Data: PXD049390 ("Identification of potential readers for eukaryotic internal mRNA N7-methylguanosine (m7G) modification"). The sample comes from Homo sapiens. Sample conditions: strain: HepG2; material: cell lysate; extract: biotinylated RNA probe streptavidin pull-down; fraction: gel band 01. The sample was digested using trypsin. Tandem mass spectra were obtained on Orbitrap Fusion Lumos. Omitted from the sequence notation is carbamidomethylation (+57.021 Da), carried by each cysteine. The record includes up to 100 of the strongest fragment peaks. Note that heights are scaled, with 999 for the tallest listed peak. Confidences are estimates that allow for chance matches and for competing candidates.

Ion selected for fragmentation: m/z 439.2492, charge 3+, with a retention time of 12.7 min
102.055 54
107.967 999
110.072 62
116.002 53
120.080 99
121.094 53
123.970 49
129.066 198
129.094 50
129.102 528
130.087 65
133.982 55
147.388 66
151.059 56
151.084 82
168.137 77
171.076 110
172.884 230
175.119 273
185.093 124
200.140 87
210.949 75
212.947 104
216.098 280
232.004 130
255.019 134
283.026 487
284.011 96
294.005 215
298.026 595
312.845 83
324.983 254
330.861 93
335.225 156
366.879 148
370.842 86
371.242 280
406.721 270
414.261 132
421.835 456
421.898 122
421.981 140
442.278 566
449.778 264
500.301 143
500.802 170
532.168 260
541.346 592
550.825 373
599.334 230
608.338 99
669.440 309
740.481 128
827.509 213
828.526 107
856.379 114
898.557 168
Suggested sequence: TNTTASAKVAPVR [confident]
Modifications: none
Chemical formula: C55H98N18O19
Calculated monoisotopic mass: 1314.7256 Da
Error: +0.2 ppm
Matched intensity: 37%
Protein match: Treacle protein (TCOF1, Q13428)
Observed mass: 1314.726 Da
Order not shown by the fragments: T1-N2, P11-V12
Annotated peaks:
  175.12 y(1)
  371.24 y(3)
  442.28 y(4)
  541.35 y(5)
  669.44 y(6)
  335.23 y(6)++
  740.48 y(7)
  827.51 y(8)
  414.26 y(8)++
  898.56 y(9)
  449.78 y(9)++
  500.30 y(10)++
  550.83 y(11)++
  216.10 b(2)
  599.33 y(12)-NH3++
  500.80 y(10)++ 13C